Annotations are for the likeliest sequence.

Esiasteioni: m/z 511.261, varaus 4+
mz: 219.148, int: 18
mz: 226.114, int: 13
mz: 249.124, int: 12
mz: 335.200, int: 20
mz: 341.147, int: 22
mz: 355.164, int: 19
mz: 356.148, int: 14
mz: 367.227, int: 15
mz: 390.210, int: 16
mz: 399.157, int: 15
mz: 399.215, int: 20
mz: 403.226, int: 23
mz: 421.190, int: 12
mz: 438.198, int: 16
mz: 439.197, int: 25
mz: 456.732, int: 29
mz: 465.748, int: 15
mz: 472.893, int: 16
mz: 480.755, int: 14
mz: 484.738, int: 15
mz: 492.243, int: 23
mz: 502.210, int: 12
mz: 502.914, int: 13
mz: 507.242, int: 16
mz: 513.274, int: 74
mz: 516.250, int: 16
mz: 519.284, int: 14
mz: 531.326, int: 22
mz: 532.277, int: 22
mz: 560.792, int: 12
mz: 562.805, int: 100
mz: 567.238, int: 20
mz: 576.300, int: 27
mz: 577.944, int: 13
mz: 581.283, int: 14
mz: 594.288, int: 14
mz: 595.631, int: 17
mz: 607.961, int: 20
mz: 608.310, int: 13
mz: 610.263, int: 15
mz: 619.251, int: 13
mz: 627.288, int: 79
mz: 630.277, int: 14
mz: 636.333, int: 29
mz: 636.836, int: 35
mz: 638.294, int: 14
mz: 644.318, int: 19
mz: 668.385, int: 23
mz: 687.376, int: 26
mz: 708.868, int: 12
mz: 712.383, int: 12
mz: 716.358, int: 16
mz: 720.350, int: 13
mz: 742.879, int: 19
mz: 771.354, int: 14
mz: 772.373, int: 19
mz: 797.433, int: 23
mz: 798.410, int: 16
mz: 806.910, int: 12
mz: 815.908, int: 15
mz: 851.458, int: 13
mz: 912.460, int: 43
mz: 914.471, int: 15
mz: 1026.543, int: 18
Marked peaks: y3 +EVR 403.226, y4 +K 531.326, y5 +H 668.385, y6 +E 797.433, y6(2+) 399.215, y7 +D 912.460, y7(2+) 456.732, y8(2+) +I 513.274, y9(2+) +V 562.805, y10(2+) +F 636.333, y14(3+) 576.300, b7 771.354, y6-18(2+) 390.210, y13-17(2+) 806.910, int. PEQ 355.164, int. EPE 356.148, y10(2+) M+1 636.836
Ranked matches: {"SVEPEQTFVIDEHKEVR": "near certain"}
Modifications: none
Elemental formula: C89H140N24O31
Monoisotopic mass: 2041.0116 Da
Backbone bonds with an ion: 9 of 16
Observed mass: 2041.015 Da
Order taken from the database: S1-E3, P4-T7, E15-R17

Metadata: Sampled organism(s): Phocaeicola dorei CL02T00C15. The sample: strain: CL02T00C15; medium: SAB+ broth. Protein digestion was performed with trypsin. Acquired on timsTOF Pro.